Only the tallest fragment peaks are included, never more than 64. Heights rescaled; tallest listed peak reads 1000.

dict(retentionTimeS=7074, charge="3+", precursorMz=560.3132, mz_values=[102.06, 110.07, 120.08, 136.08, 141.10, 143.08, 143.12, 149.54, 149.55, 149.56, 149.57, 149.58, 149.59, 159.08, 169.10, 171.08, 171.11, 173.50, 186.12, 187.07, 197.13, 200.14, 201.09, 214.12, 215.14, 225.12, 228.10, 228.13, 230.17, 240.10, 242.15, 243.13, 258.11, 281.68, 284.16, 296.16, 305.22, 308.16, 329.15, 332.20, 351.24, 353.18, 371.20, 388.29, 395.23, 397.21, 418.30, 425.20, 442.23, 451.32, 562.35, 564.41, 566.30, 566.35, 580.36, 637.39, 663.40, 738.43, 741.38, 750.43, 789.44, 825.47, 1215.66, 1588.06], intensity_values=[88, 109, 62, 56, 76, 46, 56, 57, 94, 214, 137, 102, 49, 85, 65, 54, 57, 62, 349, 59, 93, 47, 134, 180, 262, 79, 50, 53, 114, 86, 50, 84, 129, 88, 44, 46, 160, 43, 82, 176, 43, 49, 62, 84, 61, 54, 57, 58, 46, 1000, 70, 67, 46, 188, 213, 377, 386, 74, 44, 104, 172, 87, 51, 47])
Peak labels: 451.32 (y1); 580.36 (y2); 637.39 (y3); 738.43 (y4); 825.47 (y5); 243.13 (b2); 741.38 (b7); 562.35 (y2-H2O); 281.68 (y2-H2O 2+); 225.12 (b2-H2O); 296.16 (b3-H2O); 425.20 (b4-H2O); 102.06 (a1); 215.14 (a2); 329.15 (AEQ internal); 353.18 (EQL-H2O internal); 371.20 (EQL internal); 442.23 (LAEQ internal); 305.22 (whole tag)
Peptide call: ELAEQLGLSTGEK[TMTpro] (99%)
Formula: C66[13C]7H124N16[15N]2O26
Theoretical neutral mass: 1677.9110 Da
Precursor error: +4.0 ppm
Residues the ladder does not order: E1-L2, A3-G7

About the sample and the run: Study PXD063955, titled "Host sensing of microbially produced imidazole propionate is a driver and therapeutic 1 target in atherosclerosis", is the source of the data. The sample under study is from Mus musculus. The protease used was trypsin. Acquisition: HCD on Orbitrap Fusion.